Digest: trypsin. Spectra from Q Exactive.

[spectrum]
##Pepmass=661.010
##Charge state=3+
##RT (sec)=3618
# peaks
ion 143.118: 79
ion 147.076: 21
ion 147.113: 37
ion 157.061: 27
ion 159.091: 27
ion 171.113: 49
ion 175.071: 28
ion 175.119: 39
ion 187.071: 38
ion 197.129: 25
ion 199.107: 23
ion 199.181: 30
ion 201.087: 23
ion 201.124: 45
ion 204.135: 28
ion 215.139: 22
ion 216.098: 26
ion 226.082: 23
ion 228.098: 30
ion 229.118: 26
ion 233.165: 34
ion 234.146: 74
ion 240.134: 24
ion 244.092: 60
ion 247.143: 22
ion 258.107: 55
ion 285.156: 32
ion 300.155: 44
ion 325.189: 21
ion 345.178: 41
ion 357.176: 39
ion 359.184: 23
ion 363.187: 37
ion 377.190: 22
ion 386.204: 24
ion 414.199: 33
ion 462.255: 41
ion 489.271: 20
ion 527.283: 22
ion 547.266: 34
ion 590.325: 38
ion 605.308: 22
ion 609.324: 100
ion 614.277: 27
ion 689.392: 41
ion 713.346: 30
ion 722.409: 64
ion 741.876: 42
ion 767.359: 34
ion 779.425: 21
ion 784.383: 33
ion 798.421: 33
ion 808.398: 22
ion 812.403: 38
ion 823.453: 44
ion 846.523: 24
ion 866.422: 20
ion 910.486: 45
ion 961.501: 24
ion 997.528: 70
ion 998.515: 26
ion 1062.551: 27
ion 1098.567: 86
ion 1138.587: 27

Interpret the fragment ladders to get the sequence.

From precursor m/z 661.010 and charge 3+, the neutral mass comes to 1980.008 Da.

From the C-terminus, the y series, with water plus one proton (19.018) as its origin:
y1 147.113: +128.095 = K
y2 234.146: +87.033 = S
y3 363.187: +129.041 = E
y4 462.255: +99.068 = V
y5 609.324: +147.069 = F
y6 722.409: +113.085 = L/I
y7 823.453: +101.044 = T
y8 910.486: +87.033 = S
y9 997.528: +87.042 = S
y10 1098.567: +101.039 = T
Between the last y ion and the whole peptide (MH+): 882.45 = an unresolved gap

The b series goes from the N-terminus, and its starting value is a proton (1.007):
b2 171.113: +170.106 = a gap (could be A + V, or G + L/I, in either order)
b3 285.156: +114.043 = N
b4 414.199: +129.043 = E
b5 527.283: +113.084 = L/I
b? 713.346: +186.063 = a gap (could be W, or A + D, or E + G, in either order)
b? 784.383: +71.037 = A

The complement of y 1098.567 lies 99.07 from b 784.383: V

Combined: [gap 170.106]NEL[gap 186.063]AVTSSTLFVESK. These steps give only the mass of each gap. Mass does not tell L from I, so L stands for either.

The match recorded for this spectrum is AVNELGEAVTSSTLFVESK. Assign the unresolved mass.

170.106 = AV (calculated 170.106)
186.063 = GE (calculated 186.064)
The peptide's calculated mass is 1980.005 Da.

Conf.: high
Matched peaks: 143.118 is a2, 147.076 is internal SS-CO, 147.113 is y1, 157.061 is internal SS-H2O, 171.113 is b2, 175.071 is internal SS, 187.071 is internal GE, 197.129 is internal TL-H2O, 201.087 is internal EA, 201.124 is internal VT, 215.139 is internal TL, 216.098 is internal NE-CO, 226.082 is internal NE-H2O, 229.118 is internal VE, 234.146 is y2, 244.092 is internal NE, 247.143 is internal FV, 258.107 is internal GEA, 285.156 is b3, 300.155 is internal ELG, 345.178 is y3-H2O, 357.176 is internal NEL, 363.187 is y3, 386.204 is a4, 414.199 is b4, 462.255 is y4, 489.271 is internal LFVE, 527.283 is b5, 609.324 is y5, 713.346 is b7, 722.409 is y6, 767.359 is b8-NH3, 784.383 is b8, 823.453 is y7, 866.422 is b9-NH3, 910.486 is y8, 997.528 is y9, 1098.567 is y10